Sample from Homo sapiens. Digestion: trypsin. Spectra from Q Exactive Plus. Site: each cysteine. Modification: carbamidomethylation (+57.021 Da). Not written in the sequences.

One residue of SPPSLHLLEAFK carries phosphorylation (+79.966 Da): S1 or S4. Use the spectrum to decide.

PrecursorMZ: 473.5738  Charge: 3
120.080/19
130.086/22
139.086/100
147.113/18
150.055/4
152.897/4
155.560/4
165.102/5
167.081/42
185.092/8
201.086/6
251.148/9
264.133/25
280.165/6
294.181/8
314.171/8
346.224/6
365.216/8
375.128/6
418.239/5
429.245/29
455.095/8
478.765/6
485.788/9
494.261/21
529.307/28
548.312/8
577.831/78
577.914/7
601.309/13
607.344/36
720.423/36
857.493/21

Putting the modification on S1 matches y9++ at 529.307 and y10++ at 577.831; putting it on S4 does not. S1 carries the modification: S[Phospho]PPSLHLLEAFK.

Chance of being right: 99%
Fragment annotation: 120.080 = F immonium | 130.086 = y1-NH3+ | 147.113 = y1+ | 167.081 = b2-H3PO4+ | 185.092 = internal PS | 201.086 = internal EA | 251.148 = internal LH | 264.133 = b3-H3PO4+ | 294.181 = y2+ | 314.171 = internal LEA | 365.216 = y3+ | 429.245 = y7++ | 478.765 = b9-H3PO4++ | 485.788 = y8++ | 494.261 = y4+ | 529.307 = y9++ | 577.831 = y10++ | 601.309 = b6-H3PO4+ | 607.344 = y5+ | 720.423 = y6+ | 857.493 = y7+